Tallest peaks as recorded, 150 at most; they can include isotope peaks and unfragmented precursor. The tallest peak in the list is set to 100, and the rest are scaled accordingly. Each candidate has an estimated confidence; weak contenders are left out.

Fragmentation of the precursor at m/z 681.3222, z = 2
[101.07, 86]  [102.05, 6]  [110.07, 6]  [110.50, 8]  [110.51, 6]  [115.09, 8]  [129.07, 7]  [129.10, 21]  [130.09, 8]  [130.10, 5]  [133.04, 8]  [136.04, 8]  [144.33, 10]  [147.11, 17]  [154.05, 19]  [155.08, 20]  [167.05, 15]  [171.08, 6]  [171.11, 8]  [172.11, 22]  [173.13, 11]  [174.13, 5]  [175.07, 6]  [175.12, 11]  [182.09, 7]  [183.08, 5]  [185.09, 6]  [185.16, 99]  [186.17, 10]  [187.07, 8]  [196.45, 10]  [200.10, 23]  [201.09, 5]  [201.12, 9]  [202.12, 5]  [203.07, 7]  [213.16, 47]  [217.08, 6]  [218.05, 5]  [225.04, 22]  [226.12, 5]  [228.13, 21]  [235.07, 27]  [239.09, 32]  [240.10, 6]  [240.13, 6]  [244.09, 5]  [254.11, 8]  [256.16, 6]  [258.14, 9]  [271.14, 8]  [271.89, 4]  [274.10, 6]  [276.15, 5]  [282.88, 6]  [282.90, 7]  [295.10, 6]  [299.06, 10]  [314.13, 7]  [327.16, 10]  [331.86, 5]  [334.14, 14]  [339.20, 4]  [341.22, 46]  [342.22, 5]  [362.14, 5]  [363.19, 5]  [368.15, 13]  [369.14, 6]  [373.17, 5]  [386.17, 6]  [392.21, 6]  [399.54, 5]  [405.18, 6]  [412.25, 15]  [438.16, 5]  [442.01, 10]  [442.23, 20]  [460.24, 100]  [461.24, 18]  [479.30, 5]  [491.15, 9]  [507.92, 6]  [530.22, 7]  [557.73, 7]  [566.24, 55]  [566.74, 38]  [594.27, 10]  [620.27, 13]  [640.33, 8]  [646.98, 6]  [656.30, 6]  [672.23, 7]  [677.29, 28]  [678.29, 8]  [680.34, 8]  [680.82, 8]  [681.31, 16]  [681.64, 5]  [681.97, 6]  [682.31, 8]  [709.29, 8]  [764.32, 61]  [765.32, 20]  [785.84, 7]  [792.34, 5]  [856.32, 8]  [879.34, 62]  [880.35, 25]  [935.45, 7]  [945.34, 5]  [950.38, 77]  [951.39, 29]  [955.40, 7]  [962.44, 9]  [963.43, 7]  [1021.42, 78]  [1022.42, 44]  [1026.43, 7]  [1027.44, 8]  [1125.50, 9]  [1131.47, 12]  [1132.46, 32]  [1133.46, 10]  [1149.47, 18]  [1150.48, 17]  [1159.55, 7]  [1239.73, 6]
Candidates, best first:
1. LVQAADSGC[Carbamidomethyl]PSEK 0.99
Modifications: carbamidomethylation on C9
Species: Sparus aurata
Fragment assignments: y4 at 460.24, a2 at 185.16, immonium Q at 101.07, y10 at 1021.42, y9 at 950.38, y8 at 879.34, y7 at 764.32, y11-H2O^2+ at 566.24, b2 at 213.16, b3 at 341.22, y10 iso1 at 1022.42, y11-H2O^2+ iso1 at 566.74, y11-NH3 at 1132.46, y9 iso1 at 951.39, y6 at 677.29, y8 iso1 at 880.35, internal QA at 200.10, internal QA-CO at 172.11, y1-H2O at 129.10, internal VQ at 228.13, y7 iso1 at 765.32, y4-H2O at 442.23, y4 iso1 at 461.24, y11 at 1149.47, y1 at 147.11, y11 iso1 at 1150.48, precursor^2+ at 681.31, b4 at 412.25, y5 at 620.27, y11-H2O at 1131.47, a2 iso1 at 186.17, y11-NH3 iso1 at 1133.46, y2-H2O at 258.14, internal QAA at 271.14, y6 iso1 at 678.29, immonium C(cam) at 133.04, y1-NH3 at 130.09, internal AD at 187.07, internal DS at 203.07, internal PSE at 314.13, internal QAAD at 386.17, internal PS at 185.09, internal ADS at 274.10, internal SE at 217.08, internal DS-CO at 175.07, immonium E at 102.05, y2 at 276.15, b3 iso1 at 342.22, y3 at 363.19

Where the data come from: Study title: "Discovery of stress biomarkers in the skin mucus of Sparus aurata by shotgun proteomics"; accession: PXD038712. Sample species: Sparus aurata. The sample: material: skin mucus; treatment: hypoxia. Protease used: trypsin. Acquired on Q Exactive.